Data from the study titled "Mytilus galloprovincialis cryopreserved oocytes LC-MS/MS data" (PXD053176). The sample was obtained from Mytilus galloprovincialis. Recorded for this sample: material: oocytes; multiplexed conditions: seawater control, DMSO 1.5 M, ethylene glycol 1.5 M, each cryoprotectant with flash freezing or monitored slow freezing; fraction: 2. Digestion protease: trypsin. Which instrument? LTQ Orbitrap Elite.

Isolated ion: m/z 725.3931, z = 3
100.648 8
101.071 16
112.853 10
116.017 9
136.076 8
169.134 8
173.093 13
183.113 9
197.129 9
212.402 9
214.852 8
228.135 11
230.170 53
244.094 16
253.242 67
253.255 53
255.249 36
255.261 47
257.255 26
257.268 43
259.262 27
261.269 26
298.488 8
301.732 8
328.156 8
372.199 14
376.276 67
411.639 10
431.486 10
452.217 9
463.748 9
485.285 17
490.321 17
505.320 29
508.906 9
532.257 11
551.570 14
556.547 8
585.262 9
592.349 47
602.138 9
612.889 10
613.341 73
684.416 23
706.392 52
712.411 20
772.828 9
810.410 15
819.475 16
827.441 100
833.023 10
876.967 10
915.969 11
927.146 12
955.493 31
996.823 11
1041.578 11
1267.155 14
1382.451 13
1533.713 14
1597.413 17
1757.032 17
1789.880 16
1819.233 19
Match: RSQLQVDQLTADLNSEK[TMT6plex]
Confidence: 99%
Modified residues: a TMT 6/10/11-plex tag on K17; Matched intensity: 42%; Bonds covered: 11 of 16; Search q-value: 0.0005
Assigned peaks: b7 (827.44), b5 (613.34), y1 (376.28), cleaved tag (230.17), y4 (706.39), y3 (592.35), b8 (955.49), y2 (505.32), a6 (684.42), b6 (712.41), b4 (485.29), y5 (819.48), Imm-Q (101.07), b7-NH3 (810.41), b3 (372.20)